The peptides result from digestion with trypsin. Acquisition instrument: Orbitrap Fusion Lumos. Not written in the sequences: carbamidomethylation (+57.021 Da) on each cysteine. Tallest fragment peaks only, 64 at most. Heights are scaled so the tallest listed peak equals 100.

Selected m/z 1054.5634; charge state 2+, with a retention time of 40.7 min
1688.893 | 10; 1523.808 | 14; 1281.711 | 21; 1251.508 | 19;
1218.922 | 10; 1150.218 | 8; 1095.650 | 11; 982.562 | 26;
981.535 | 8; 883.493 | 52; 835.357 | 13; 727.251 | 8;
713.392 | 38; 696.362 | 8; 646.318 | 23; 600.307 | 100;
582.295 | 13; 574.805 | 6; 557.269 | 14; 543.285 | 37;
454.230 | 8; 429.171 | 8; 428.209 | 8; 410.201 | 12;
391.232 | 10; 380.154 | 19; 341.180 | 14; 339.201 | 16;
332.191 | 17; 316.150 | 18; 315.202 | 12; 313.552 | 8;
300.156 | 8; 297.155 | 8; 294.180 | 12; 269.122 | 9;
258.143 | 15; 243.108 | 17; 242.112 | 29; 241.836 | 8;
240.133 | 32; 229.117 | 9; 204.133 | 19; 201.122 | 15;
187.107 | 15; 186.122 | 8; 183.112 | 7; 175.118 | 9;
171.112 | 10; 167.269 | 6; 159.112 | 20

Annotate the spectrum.
- 171.112: b2
- 183.112: IS-H2O internal
- 186.122: y2-H2O
- 187.107: y2-NH3
- 201.122: IS internal
- 204.133: y2
- 229.117: VE internal
- 240.133: b3-H2O
- 243.108: NQ internal
- 258.143: b3
- 269.122: GPN internal
- 300.156: GEI internal
- 316.150: SVE internal
- 332.191: y4
- 339.201: b4-H2O
- 428.209: QGEI internal
- 429.171: NQGE internal
- 543.285: y6
- 600.307: y7
- 696.362: y8-NH3
- 713.392: y8
- 883.493: y10
- 982.562: y11
- 1095.650: y12
- 1281.711: y14
- 1523.808: y16

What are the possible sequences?
GISVEVNQGEIVGLLGPNGAGK, secure, 99%

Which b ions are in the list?
b2 and b3.

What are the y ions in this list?
y2, y4, y6, y7, y8, y10, y11, y12, y14 and y16.

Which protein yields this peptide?
ABC transporter related (Fjoh_0285, A5FN91), residues 20 to 41.